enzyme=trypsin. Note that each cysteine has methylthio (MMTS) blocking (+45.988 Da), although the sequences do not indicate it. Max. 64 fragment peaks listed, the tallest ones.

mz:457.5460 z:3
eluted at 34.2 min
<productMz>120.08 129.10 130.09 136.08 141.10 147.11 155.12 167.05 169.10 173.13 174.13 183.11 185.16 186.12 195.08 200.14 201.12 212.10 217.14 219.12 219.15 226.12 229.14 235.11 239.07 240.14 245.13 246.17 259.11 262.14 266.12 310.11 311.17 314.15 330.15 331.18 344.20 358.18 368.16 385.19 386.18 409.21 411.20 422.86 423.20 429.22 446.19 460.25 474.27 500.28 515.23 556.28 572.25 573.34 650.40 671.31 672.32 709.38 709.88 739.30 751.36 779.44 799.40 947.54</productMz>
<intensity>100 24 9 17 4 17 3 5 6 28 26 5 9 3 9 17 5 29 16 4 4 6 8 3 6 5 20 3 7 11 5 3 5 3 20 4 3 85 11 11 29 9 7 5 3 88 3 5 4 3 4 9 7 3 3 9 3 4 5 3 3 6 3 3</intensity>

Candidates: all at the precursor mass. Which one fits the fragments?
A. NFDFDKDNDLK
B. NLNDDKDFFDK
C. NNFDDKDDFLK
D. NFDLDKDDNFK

Candidate B: NLNDDKDFFDK.

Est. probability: 0.99
Matched peaks:
120.08,immonium F
129.10,y1-H2O
130.09,y1-NH3
147.11,y1
200.14,a2
262.14,y2
409.21,y3
515.23,y8²⁺
556.28,y4
572.25,y9²⁺
671.31,y5
799.40,y6